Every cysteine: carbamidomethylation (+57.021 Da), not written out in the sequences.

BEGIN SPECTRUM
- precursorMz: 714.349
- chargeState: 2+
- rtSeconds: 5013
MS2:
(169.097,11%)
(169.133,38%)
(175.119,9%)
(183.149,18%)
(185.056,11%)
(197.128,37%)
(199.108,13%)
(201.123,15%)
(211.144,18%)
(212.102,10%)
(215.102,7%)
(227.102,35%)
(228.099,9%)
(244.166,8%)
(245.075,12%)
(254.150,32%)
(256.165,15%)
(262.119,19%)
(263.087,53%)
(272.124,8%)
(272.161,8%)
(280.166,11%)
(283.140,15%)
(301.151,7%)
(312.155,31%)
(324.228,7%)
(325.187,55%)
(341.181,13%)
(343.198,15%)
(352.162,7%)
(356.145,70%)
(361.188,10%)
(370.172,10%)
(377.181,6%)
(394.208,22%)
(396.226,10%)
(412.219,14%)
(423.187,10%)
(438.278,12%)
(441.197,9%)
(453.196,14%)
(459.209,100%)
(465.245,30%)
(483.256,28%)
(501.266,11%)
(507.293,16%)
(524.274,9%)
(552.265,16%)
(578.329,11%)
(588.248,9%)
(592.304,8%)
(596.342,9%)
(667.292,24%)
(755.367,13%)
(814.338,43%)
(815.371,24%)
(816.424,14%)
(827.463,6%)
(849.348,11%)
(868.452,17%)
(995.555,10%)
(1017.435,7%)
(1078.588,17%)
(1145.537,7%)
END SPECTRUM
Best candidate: AALSASIPEEPVDE
ID confidence: very strong, 99%
PTMs: none
Chemical formula: C61H98N14O25
Protein match: N5-carboxyaminoimidazole ribonucleotide mutase (purE, Q5LV09)
Protein's organism: Ruegeria pomeroyi
Residues the ladder does not order: A1-L3, A5-S6, P8-E9, P11-V12, D13-E14
Fragment ions: y2-H2O 245.075, internal-ALS-H2O 254.150, b3 256.165, y2 263.087, internal-ALS 272.161, internal-PVD 312.155, b4-H2O 325.187, b4 343.198, internal-PEE 356.145, b5-H2O 396.226, y4-H2O 441.197, internal-PEEP 453.196, y4 459.209, b6-H2O 483.256, b6 501.266, internal-PEEPV 552.265, y5 588.248, b7-H2O 596.342, internal-PEEPVD 667.292, y7 814.338
Another precursor seems to contribute: ANDNYRDPAKPAFATLTFK/3 at m/z 714.03, with y7 827.463, b7 849.348, y9 995.555, b9 1017.435, b10 1145.537

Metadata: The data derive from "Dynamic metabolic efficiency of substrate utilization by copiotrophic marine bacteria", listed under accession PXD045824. Species listed for the study: Alteromonas macleodii and Ruegeria pomeroyi DSS-3. The peptides result from digestion with trypsin. Mass spectrometer used: Orbitrap Fusion.